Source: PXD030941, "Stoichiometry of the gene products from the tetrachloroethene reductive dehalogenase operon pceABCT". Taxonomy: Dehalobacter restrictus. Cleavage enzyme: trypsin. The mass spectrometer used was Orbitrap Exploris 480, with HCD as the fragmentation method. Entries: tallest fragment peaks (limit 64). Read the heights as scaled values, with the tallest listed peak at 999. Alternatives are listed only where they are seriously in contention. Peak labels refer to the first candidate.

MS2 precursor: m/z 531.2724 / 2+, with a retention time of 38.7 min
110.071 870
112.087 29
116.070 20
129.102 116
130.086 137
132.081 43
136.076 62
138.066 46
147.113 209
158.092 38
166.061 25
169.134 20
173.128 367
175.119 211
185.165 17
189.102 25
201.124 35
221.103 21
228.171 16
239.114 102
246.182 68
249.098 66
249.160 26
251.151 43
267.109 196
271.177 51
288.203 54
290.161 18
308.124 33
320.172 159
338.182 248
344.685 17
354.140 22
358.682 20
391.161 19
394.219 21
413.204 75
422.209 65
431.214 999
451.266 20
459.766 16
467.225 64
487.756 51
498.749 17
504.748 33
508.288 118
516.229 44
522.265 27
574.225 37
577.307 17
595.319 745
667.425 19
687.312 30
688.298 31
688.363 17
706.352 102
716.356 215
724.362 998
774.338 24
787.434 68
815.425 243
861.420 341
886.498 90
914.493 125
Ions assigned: 175.119 (y1 +R); 288.203 (y2 +I); 451.266 (y3 +Y); 508.288 (y4 +G); 595.319 (y5 +S); 724.362 (y6 +E); 861.420 (y7 +H); 431.214 (y7^2); 487.756 (y8^2 +L); 201.124 (b2 +SL); 338.182 (b3 +H); 467.225 (b4 +E); 774.338 (b7 +SGY); 158.092 (y1-NH3); 271.177 (y2-NH3); 577.307 (y5-H2O); 706.352 (y6-H2O); 422.209 (y7-H2O^2); 320.172 (b3-H2O); 173.128 (a2); 522.265 (p-H2O^2); 239.114 (HE-CO internal); 249.098 (HE-H2O internal); 251.151 (LH internal); 267.109 (HE internal); 308.124 (SGY internal); 354.140 (HES internal); 110.071 (imm H); 112.087 (imm R-NH3); 136.076 (imm Y)
Peptide call: SLHESGYIR, probability 99%
PTMs: none
Calculated monoisotopic mass: 1060.5302 Da
Explained intensity: 76%
Bond coverage: 8 of 8
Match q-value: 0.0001
Protein match: Arginine--tRNA ligase (argS, A0A857DLB7)
Residues: 268-276
Organism: Dehalobacter restrictus
Neutral mass: 1060.530 Da
Stretches of unproven order: none